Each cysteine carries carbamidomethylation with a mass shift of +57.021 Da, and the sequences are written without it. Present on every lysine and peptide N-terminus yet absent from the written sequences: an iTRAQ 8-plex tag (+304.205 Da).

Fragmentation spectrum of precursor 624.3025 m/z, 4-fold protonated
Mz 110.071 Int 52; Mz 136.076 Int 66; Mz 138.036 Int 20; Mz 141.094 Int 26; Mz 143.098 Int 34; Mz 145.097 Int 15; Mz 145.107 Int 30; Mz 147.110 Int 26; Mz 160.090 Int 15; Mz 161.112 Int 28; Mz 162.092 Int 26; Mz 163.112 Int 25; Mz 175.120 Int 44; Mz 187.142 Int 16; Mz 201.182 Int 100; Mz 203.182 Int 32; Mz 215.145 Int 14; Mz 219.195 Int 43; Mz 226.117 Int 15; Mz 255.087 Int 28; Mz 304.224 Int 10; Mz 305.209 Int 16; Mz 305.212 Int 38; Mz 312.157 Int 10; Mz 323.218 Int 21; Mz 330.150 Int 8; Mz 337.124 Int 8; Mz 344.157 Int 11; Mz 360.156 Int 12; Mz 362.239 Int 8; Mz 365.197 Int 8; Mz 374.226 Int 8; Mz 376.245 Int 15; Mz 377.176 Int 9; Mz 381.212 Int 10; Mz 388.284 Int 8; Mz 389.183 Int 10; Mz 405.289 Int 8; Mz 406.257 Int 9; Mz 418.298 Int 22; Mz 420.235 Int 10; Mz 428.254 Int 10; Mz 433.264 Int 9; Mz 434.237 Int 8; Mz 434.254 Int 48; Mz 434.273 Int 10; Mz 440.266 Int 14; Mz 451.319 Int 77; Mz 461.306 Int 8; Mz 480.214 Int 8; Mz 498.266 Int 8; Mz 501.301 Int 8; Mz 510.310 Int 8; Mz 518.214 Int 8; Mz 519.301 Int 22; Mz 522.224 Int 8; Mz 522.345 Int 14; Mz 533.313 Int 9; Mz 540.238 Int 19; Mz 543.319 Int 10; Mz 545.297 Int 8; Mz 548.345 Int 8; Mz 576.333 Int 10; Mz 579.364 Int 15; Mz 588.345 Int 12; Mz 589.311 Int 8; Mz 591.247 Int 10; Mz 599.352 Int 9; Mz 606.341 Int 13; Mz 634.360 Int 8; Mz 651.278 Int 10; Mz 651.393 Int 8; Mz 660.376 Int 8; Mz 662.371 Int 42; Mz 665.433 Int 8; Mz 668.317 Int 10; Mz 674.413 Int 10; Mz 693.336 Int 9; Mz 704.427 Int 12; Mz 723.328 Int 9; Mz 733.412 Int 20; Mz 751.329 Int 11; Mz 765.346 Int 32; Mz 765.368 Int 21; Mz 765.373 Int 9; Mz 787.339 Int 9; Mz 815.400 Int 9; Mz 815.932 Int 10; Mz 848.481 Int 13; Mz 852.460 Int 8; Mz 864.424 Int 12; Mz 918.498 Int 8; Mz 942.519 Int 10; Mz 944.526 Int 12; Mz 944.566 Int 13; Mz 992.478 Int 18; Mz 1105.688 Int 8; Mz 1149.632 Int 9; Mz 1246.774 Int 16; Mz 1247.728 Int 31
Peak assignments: y1 = 175.120 | y3 = 377.176 | y4 = 540.238 | y6 = 765.346 | y7 = 864.424 | y9 = 992.478 | b1 = 434.254 | b3 = 662.371 | b4 = 733.412 | y3-NH3 = 360.156 | y4-H2O = 522.224 | y5-NH3 = 651.278 | a1 = 406.257 | a3 = 634.360 | int. PQY = 389.183 | immonium H = 110.071 | immonium Y = 136.076 | intact tag = 305.212
Best hit: ELDAFDQQNHGAVPQYSDR
Estimated confidence: 99%
Modified residues: only the fixed ones; Chemical formula: C100[13C]7H160N31[15N]O37; Theoretical neutral mass: 2493.1827 Da; Cleavages seen: 9 of 18; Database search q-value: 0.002

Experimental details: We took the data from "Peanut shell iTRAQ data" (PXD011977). Source organism: Arachis hypogaea. Sample conditions: run type: fraction series; material: shell; extract: high-pH reversed-phase peptide fraction; itraq channels: mixed treatment conditions. Digestion: trypsin. Which instrument? TripleTOF 5600.